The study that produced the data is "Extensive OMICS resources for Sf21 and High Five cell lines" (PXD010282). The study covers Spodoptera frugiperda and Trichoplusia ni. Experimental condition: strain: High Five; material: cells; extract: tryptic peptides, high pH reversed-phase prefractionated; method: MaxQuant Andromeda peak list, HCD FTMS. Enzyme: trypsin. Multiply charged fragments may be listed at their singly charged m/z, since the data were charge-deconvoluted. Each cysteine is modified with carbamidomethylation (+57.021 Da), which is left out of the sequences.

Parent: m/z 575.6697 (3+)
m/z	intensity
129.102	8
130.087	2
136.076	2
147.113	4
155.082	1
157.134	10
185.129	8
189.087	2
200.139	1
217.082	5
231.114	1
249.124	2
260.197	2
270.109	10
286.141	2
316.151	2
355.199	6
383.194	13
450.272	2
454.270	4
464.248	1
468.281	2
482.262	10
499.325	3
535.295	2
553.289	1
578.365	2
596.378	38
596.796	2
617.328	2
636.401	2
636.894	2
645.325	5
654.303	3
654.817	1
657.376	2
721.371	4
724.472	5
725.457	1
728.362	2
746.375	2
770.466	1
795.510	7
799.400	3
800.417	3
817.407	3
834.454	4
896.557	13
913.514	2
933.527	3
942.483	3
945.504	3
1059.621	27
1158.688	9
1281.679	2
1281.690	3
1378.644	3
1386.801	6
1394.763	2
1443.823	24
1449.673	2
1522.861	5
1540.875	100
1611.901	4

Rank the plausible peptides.
IAPGDLVYTAKPPAALK (prob. 99%)

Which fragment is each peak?
147.113 -> y1+ | 260.197 -> y2+ | 499.325 -> y5+ | 596.378 -> y6+ | 724.472 -> y7+ | 795.510 -> y8+ | 896.557 -> y9+ | 1059.621 -> y10+ | 1158.688 -> y11+ | 1386.801 -> y13+ | 1443.823 -> y14+ | 1540.875 -> y15+ | 1611.901 -> y16+ | 185.129 -> b2+ | 1394.763 -> b14+ | 129.102 -> y1-H2O+ | 130.087 -> y1-NH3+ | 1522.861 -> y15-H2O+ | 157.134 -> a2+ | 155.082 -> int PG | 200.139 -> int AK | 270.109 -> int PGD | 286.141 -> int GDL | 383.194 -> int PGDL | 450.272 -> int PPAAL | 464.248 -> int YTAK | 482.262 -> int PGDLV | 645.325 -> int PGDLVY | 136.076 -> immonium Y